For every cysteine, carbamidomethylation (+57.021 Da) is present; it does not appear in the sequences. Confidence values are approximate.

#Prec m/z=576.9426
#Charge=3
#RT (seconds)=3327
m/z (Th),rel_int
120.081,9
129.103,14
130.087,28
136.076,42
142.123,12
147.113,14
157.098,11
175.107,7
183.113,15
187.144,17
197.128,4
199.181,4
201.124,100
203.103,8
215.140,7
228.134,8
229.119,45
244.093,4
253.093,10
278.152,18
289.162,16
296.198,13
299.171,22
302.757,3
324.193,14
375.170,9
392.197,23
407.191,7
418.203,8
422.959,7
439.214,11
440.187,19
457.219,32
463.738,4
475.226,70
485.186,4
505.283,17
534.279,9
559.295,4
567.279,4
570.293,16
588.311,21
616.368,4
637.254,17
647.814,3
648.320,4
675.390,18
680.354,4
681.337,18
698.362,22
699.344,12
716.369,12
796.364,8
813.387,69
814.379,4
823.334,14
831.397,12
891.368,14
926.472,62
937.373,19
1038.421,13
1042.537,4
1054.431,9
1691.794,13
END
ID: TTTMHDFGYVALNMK (0.99)
Modified residues: none | Intensity explained: 26% | Order taken from the database: T3-M4, H5-D6, F7-G8, V10-A11
Ions assigned:
- 147.113: y1+
- 278.152: y2+
- 392.197: y3+
- 505.283: y4+
- 675.390: y6+
- 1042.537: y9+
- 647.814: y11++
- 814.379: y14++
- 203.103: b2+
- 891.368: b8+
- 1054.431: b9+
- 129.103: y1-H2O+
- 130.087: y1-NH3+
- 375.170: y3-NH3+
- 559.295: y5-NH3+
- 175.107: a2+
- 299.171: internal ALN
- 120.081: immonium F
- 136.076: immonium Y
- 648.320: y11++ M+1

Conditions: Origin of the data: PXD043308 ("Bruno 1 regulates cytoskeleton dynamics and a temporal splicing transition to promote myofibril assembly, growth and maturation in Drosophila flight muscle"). The sample comes from Drosophila melanogaster. Sample details: material: flight muscle. Enzymatic digestion was performed using trypsin. Fragmentation by HCD; spectra measured on Q Exactive HF.